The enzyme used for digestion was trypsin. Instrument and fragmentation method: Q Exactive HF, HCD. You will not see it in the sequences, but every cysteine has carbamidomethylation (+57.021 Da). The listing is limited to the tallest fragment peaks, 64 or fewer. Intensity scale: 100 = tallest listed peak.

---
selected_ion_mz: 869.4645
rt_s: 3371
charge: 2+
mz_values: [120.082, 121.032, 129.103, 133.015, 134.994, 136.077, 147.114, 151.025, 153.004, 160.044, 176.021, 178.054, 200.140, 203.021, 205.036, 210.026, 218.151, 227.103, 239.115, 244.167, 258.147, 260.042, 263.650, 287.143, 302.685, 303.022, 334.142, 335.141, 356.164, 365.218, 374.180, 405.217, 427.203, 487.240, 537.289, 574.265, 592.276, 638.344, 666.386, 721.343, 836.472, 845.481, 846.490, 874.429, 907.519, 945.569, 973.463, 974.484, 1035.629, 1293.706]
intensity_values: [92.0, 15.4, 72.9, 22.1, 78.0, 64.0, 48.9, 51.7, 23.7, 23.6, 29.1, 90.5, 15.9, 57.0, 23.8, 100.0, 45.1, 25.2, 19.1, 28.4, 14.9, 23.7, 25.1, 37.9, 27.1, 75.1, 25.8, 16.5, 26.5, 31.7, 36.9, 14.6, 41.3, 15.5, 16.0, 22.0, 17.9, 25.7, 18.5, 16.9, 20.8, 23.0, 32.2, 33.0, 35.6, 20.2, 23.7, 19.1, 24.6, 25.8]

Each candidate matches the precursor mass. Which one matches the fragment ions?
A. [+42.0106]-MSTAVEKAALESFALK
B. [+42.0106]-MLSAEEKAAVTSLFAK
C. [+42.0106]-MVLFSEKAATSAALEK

B, [+42.0106]-MLSAEEKAAVTSLFAK. Matched b and y ions: 1 for A, 13 for B and 1 for C.

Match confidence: almost certain, 99%
Interpreted peaks: 120.082 Imm-F, 129.103 y(1)-H2O, 147.114 y(1), 200.140 y(2)-H2O, 218.151 y(2), 287.143 b(2), 356.164 b(3)-H2O, 365.218 y(3), 374.180 b(3), 427.203 b(4)-H2O, 487.240 b(9)++, 574.265 b(5), 638.344 y(12)-H2O++, 666.386 y(6), 836.472 y(8), 907.519 y(9), 973.463 b(9), 1035.629 y(10), 1293.706 y(12)